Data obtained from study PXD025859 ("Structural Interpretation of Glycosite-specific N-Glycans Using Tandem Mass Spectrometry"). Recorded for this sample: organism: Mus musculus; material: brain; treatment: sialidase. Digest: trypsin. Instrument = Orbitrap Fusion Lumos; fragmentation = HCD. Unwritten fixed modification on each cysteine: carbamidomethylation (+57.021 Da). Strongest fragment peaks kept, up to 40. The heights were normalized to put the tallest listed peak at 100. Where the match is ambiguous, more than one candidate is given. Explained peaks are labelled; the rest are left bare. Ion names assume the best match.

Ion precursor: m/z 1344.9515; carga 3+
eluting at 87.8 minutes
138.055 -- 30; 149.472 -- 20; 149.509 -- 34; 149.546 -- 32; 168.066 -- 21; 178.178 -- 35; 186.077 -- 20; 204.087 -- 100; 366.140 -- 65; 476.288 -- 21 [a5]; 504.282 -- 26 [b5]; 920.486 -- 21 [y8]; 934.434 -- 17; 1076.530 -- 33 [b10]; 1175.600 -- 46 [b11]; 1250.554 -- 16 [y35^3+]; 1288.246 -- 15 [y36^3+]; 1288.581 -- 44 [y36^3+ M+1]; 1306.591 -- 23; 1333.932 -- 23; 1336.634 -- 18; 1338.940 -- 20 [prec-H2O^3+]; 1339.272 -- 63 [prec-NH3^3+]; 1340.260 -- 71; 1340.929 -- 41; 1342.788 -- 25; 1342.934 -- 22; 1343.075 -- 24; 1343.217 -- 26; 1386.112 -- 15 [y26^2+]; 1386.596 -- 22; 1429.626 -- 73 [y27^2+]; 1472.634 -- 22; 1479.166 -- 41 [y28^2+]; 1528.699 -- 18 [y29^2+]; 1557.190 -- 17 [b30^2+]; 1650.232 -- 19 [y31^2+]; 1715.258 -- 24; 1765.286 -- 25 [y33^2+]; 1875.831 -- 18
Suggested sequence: GILGYTEDQVVSCDFNSN[Ammonia-loss]SHSSTFDAGAGIALNDNFVK - less likely; else GILGYTEDQVVSCDFN[Ammonia-loss]SNSHSSTFDAGAGIALNDNFVK - less likely
The fragments leave the site open.
Measured neutral mass: 4031.833 Da